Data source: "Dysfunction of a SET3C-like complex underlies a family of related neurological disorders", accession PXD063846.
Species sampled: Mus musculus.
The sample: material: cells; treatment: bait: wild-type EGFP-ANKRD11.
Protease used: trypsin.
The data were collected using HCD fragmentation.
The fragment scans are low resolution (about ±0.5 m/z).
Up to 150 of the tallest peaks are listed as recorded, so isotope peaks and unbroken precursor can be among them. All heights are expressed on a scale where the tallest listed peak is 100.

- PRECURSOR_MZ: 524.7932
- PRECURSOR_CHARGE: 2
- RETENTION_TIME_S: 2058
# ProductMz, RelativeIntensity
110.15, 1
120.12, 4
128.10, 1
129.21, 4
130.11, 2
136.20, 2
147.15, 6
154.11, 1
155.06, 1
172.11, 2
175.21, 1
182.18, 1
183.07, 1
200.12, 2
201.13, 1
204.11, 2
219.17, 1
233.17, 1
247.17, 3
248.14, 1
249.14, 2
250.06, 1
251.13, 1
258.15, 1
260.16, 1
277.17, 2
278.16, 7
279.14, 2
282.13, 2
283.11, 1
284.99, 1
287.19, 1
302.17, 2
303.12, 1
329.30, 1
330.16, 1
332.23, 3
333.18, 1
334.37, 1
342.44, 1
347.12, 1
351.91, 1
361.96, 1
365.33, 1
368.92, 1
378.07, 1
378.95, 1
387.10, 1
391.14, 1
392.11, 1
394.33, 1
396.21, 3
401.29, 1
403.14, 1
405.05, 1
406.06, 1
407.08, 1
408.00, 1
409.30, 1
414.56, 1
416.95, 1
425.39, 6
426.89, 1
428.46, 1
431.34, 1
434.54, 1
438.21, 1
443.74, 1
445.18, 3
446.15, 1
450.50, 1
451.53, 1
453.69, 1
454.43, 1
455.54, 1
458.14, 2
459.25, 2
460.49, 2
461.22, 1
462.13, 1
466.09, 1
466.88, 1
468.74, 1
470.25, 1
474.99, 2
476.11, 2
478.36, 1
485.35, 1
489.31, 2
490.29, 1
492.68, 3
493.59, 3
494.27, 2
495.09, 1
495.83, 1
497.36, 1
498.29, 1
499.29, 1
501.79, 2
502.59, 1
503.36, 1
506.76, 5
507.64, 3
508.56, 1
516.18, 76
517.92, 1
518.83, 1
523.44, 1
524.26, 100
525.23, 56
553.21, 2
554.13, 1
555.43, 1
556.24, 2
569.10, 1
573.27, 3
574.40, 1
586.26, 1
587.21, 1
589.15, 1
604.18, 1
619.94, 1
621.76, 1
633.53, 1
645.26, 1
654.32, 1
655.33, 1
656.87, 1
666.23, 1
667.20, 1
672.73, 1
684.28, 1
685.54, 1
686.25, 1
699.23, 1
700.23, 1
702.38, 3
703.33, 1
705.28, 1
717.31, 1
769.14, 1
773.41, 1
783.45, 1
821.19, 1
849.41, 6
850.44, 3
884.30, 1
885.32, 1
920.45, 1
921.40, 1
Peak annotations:
147.15: y1 +K
332.23: y2 +K[Carbamidomethyl]
445.18: y3 +I
573.27: y4 +Q
702.38: y5 +E
849.41: y6 +F
425.39: y6 2+
200.12: b2 +QA
129.21: y1-H2O
556.24: y4-NH3
278.16: y4-H2O 2+
458.14: b4-H2O
459.25: b4-NH3
172.11: a2
516.18: parent-H2O 2+
120.12: immonium F
446.15: y3 M+1
574.40: y4 M+1
703.33: y5 M+1
850.44: y6 M+1
What it could be:
1. QAFEQIK[Carbamidomethyl]K - 75%
Measured neutral mass: 1047.572 Da